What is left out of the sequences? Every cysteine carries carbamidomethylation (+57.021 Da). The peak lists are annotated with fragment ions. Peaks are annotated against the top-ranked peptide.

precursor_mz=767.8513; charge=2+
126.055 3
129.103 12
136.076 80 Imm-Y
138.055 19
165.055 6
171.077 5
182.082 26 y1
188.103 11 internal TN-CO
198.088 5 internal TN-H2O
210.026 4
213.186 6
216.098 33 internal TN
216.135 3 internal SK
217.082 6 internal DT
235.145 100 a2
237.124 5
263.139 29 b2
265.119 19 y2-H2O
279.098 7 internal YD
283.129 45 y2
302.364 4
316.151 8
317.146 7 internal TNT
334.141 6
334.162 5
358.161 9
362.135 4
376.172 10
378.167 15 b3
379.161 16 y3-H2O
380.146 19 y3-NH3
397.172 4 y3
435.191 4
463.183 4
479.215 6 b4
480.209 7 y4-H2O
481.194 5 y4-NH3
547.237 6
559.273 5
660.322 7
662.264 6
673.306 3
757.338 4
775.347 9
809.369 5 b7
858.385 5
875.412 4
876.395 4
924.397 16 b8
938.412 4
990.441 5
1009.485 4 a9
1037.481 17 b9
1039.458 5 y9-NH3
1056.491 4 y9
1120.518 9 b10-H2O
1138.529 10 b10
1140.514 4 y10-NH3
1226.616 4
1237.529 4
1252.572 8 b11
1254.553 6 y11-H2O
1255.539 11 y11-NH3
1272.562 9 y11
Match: VYDTSKDDITNTY - almost certain
Modifications: none | Chemical formula: C66H99N15O27 | Calculated mass: 1533.6835 Da | Precursor mass error: +3.0 ppm | Matched intensity: 75% | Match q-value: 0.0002 | Source protein: ABC transporter substrate-binding protein (JBJ86_14380, A0AAN5T1Y5) | Residues: 301-313 | Taxon: Legionella pneumophila | Precursor neutral mass: 1533.688 Da | Termini: one end was not made by the enzyme | Order not fixed by the main ion series: V1-Y2, S5-D7

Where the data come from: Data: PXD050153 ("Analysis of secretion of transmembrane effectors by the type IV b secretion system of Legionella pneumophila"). Sample: Legionella pneumophila. Proteins were cut into peptides with trypsin. Acquired on Q Exactive with HCD.